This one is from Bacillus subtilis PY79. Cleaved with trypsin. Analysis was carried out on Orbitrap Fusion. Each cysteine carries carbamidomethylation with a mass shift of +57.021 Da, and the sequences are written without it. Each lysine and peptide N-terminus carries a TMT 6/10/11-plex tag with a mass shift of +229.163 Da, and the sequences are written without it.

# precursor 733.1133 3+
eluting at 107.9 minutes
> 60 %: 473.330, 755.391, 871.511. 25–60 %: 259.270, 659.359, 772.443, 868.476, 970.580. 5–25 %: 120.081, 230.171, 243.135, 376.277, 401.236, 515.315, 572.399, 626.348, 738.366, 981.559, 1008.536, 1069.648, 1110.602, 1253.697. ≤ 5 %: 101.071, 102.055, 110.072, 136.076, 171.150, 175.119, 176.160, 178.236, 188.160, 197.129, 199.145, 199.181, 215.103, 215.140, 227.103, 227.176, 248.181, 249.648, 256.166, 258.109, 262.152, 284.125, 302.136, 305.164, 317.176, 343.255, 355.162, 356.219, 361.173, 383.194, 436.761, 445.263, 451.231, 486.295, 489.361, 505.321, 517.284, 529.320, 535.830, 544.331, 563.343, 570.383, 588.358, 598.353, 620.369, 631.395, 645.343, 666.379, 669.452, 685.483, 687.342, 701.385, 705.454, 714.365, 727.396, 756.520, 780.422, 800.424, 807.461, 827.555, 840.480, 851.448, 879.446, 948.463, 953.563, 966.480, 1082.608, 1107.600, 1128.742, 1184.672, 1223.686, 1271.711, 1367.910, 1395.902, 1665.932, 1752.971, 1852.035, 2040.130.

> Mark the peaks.
y_1 +K at 376.277; y_2 +P at 473.330; y_3 +V at 572.399; y_4 +L at 685.483; y_5 +A at 756.520; y_6 +A at 827.555; b_3 +SGA at 445.263; b_4 +V at 544.331; b_5 +D at 659.359; b_6 +I at 772.443; b_7 +V at 871.511; b_8 +V at 970.580; b_9 +V at 1069.648; b_10 +D at 1184.672; b_11 +S at 1271.711; b_11-H2O at 1253.697; VV-CO internal at 171.150; VP internal at 197.129; VV internal at 199.145; VD internal at 215.103; AAL internal at 256.166; VDS-H2O internal at 284.125; VDS internal at 302.136; whole tag at 230.171

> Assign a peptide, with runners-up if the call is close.
  SGAVDIVVVDSVAALVPK - 99%

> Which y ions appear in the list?
y1, y2, y3, y4, y5 and y6.

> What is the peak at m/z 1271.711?
At m/z 1271.711 the ion is b_11, which denotes the first 11 residues (SGAVDIVVVDS), charge 1+.

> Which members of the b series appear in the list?
b3, b4, b5, b6, b7, b8, b9, b10 and b11.